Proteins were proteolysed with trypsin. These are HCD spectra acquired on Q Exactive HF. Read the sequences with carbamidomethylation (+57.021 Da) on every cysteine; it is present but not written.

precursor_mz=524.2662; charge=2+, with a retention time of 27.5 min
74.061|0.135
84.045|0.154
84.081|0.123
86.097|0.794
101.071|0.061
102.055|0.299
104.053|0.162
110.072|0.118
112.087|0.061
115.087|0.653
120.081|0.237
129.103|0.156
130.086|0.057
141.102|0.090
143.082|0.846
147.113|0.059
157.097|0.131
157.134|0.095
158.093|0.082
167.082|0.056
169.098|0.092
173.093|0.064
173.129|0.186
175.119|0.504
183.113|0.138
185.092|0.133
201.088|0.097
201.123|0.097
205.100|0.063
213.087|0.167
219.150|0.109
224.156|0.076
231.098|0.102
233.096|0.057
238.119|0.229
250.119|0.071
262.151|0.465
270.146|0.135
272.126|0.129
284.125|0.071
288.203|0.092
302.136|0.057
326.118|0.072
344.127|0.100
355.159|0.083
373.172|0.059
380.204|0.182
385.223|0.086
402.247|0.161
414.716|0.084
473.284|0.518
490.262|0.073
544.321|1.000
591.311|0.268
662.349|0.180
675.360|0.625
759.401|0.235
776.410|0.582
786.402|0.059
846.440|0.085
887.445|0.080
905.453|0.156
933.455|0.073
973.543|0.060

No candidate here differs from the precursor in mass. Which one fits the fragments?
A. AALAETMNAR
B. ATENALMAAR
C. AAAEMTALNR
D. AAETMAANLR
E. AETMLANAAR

D, namely AAETMAANLR.

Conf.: 0.99
Peak labels: 544.321 [y_5], 143.082 [b_2], 86.097 [imm. L/I], 115.087 [a_2], 675.360 [y_6], 776.410 [y_7], 473.284 [y_4], 175.119 [y_1], 102.055 [imm. E], 213.087 [int. ET-H2O], 104.053 [imm. M], 402.247 [y_3], 905.453 [y_8], 84.045 [imm. E-H2O], 74.061 [imm. T], 272.126 [b_3], 231.098 [int. ET], 201.088 [int. AE], 288.203 [y_2], 385.223 [y_3-NH3], 355.159 [b_4-H2O], 158.093 [y_1-NH3], 887.445 [y_8-H2O], 284.125 [int. AET-H2O], 173.093 [int. AE-CO], 205.100 [int. TM-CO], 112.087 [imm. R-NH3], 373.172 [b_4], 302.136 [int. AET], 233.096 [int. TM]